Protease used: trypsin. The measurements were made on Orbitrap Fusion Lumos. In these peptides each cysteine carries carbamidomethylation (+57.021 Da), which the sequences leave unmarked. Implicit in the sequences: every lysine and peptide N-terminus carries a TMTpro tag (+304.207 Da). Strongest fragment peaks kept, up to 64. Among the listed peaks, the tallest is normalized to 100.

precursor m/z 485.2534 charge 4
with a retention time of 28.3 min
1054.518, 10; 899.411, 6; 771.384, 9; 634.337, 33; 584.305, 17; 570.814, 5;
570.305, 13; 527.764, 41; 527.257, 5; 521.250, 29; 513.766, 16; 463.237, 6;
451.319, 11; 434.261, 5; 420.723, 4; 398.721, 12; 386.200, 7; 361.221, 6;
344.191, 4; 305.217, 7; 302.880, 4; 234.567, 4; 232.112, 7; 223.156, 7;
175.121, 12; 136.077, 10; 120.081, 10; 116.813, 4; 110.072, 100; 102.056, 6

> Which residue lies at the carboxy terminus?
R (arginine).

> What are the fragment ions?
  102.056 imm. E
  110.072 imm. H
  136.077 imm. Y
  175.121 y1+
  305.217 whole tag
  344.191 y3-NH3+
  361.221 y3+
  386.200 y6++
  398.721 b4++
  463.237 b5++
  521.250 y4+
  527.764 b6++
  584.305 b7++
  634.337 y5+
  771.384 y6+
  1054.518 b6+

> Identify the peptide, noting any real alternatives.
RYGDEELHLCVSR (prob. 99%)